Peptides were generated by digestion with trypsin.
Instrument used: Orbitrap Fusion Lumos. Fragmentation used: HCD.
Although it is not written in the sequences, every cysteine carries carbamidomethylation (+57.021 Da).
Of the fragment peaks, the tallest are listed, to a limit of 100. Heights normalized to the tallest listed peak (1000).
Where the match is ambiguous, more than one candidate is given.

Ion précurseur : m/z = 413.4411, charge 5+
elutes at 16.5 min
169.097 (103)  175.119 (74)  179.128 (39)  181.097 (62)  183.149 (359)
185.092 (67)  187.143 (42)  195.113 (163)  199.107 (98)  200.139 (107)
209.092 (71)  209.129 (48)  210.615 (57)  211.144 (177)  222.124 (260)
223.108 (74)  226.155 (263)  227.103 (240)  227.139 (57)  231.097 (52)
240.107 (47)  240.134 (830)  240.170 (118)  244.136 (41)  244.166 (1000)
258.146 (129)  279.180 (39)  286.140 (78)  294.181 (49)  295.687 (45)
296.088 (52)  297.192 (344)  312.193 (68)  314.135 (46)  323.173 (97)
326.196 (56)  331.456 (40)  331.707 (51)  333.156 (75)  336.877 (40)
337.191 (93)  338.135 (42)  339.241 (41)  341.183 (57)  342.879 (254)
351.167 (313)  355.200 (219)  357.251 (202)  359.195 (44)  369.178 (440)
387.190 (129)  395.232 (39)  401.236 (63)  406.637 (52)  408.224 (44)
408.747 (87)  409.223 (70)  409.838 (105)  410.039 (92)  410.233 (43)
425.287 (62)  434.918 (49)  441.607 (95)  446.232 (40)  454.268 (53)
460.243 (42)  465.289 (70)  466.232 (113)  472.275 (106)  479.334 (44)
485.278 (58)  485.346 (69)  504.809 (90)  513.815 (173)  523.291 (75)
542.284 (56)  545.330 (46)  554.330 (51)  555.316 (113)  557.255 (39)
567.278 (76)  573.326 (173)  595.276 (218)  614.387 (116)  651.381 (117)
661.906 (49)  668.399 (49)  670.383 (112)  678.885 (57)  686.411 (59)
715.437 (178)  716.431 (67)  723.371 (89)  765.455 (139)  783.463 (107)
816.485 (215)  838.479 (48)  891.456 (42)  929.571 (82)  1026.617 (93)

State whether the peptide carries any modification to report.
No reportable modification.

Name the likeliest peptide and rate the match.
1) EKEPEKPAKPLTTEKLPK	0.99

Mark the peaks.
169.097  int PA
179.128  y3²⁺
183.149  int PL-CO
185.092  b3-H2O²⁺
199.107  int EP-CO
200.139  int AK
209.092  int EP-H2O
211.144  int PL
226.155  y2-H2O
227.103  int EP
227.139  y2-NH3
231.097  int TE
240.134  b2-H2O
244.166  y2
258.146  b2
294.181  int PLT-H2O
297.192  int KPA
312.193  int PLT
339.241  y3-H2O
342.879  y9³⁺
355.200  int KEP
357.251  y3
359.195  a3
369.178  b3-H2O
387.190  b3
408.747  y7²⁺
409.838  prec-H2O⁵⁺
410.039  prec-NH3⁵⁺
425.287  int KPAK
441.607  y12³⁺
446.232  b8-H2O²⁺
460.243  int TTEK
465.289  y8²⁺
466.232  b4-H2O
472.275  int TEKL
485.346  y4
504.809  y9-H2O²⁺
513.815  y9²⁺
523.291  int PEKPA
542.284  int PLTTE
595.276  b5-H2O
614.387  y5
651.381  int PEKPAK
661.906  y12²⁺
670.383  int PLTTEK
715.437  y6
723.371  b6-H2O
816.485  y7
891.456  b8-H2O
929.571  y8
1026.617  y9